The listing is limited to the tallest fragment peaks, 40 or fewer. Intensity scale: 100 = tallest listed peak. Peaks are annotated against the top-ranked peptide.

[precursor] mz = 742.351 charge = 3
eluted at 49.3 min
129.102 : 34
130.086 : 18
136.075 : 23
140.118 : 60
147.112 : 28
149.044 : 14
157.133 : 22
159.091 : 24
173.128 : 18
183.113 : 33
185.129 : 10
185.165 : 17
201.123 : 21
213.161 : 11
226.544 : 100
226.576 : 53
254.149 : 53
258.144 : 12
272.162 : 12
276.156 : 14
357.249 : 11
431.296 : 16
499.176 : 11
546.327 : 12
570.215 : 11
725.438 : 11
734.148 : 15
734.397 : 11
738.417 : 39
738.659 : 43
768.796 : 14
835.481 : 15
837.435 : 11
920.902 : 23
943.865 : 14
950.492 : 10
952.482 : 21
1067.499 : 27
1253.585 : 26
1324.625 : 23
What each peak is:
- 147.11: y1+
- 431.30: y4+
- 546.33: y5+
- 837.44: y8+
- 952.48: y9+
- 1067.50: y10+
- 1253.59: y11+
- 1324.63: y12+
- 920.90: y18++
- 201.12: b2+
- 272.16: b3+
- 129.10: y1-H2O+
- 130.09: y1-NH3+
- 357.25: y3-NH3+
- 183.11: b2-H2O+
- 254.15: b3-H2O+
- 173.13: a2+
- 157.13: int. AI-CO
- 185.13: int. AI
- 136.08: Imm-Y
- 159.09: Imm-W
Plausible peptides:
  LSAIGGDEGTAWDDGAYDGVKK, 99%
Modified residues: none
Formula: C96H145N25O36
Share of listed intensity explained: 50%
Bonds covered: 11 of 21
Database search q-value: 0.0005
Precursor neutral mass: 2224.031 Da

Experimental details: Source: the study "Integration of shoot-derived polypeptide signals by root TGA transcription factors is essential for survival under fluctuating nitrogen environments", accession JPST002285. This sample is of Arabidopsis thaliana origin. Enzymatic digestion was performed using trypsin. MS/MS on Orbitrap Exploris 480, fragmentation by HCD.